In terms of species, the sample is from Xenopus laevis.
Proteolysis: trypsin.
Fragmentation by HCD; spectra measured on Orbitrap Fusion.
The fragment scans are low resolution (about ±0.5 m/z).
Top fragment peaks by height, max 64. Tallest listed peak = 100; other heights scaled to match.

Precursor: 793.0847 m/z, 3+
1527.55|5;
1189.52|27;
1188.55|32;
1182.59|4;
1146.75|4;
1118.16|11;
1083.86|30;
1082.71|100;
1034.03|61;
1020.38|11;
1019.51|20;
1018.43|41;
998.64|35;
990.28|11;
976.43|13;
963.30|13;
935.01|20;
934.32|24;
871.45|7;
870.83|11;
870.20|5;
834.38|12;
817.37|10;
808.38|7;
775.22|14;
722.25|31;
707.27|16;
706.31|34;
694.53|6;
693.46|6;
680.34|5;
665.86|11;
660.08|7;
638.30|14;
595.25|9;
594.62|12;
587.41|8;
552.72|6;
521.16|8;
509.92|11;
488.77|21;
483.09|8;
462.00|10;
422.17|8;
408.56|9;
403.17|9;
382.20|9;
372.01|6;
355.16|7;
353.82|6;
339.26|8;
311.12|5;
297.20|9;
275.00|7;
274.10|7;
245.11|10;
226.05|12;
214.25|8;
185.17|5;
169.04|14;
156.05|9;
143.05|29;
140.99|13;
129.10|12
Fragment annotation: y6+ 706.31; y6++ 353.82; y7+ +Q 834.38; y8+ +E 963.30; y10+ +PQ 1188.55; y15++ 870.83; y16++ +Q 934.32; y17++ +Q 998.64; y18++ +A 1034.03; y19++ +P 1082.71; y19+++ 722.25; y20++ +A 1118.16; b2+ +AA 143.05; b4+ +AP 311.12; b4++ 156.05; b5+ +A 382.20; b7+ +QQ 638.30; b12++ 595.25; y2-NH3+ 245.11; y7-NH3+ 817.37; y6+ iso1 707.27
Top candidate: AAAPAQQGRPLQPQEQPFLSSR
Estimated probability: 50%
Also possible: AAAPAQQGRPIQPQEQPFLSSR (confidence 50%)
Leucine and isoleucine cannot be told apart here.
Neutral mass: 2376.232 Da